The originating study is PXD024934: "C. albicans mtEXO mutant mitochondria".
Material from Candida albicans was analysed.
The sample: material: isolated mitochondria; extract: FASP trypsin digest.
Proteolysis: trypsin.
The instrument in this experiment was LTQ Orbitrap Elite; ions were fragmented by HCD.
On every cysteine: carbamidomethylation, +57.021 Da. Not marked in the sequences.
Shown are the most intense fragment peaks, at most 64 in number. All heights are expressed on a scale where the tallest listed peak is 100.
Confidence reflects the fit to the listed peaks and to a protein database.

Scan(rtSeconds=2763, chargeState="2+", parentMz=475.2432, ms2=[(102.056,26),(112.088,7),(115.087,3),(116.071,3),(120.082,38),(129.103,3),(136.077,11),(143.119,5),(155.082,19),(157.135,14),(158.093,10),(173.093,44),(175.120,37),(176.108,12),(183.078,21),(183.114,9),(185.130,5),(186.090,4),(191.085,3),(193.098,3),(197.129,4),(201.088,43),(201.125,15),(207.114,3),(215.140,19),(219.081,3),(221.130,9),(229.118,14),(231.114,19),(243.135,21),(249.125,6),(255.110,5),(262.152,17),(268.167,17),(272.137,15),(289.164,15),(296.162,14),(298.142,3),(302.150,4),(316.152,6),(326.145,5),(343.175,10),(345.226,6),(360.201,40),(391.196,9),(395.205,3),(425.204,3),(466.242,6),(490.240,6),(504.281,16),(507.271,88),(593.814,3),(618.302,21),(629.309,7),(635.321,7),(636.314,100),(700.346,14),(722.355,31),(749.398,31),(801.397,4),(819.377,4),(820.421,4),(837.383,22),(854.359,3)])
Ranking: {"EAIEFANR": 0.99}
Modified residues: none
Calculated mass: 948.4665 Da
Error: +5.6 ppm
Bonds covered: 6 of 7
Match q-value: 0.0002
Measured neutral mass: 948.472 Da
Order not shown by the fragments: E1-A2
Annotation: 175.120 -> y1+ | 289.164 -> y2+ | 360.201 -> y3+ | 507.271 -> y4+ | 636.314 -> y5+ | 749.398 -> y6+ | 201.088 -> b2+ | 158.093 -> y1-NH3+ | 272.137 -> y2-NH3+ | 343.175 -> y3-NH3+ | 490.240 -> y4-NH3+ | 618.302 -> y5-H2O+ | 183.078 -> b2-H2O+ | 296.162 -> b3-H2O+ | 425.204 -> b4-H2O+ | 102.056 -> a1+ | 173.093 -> a2+ | 466.242 -> prec-H2O++ | 157.135 -> internal AI-CO | 185.130 -> internal AI | 186.090 -> internal AN | 215.140 -> internal IE-CO | 243.135 -> internal IE | 112.088 -> imm R-NH3 | 120.082 -> imm F
Probably mixed in: LDSMLESR/2 at m/z 475.74, with 229.118 -> b2+ | 262.152 -> y2+ | 316.152 -> b3+ | 391.196 -> y3+ | 504.281 -> y4+ | 635.321 -> y5+ | 722.355 -> y6+ | 837.383 -> y7+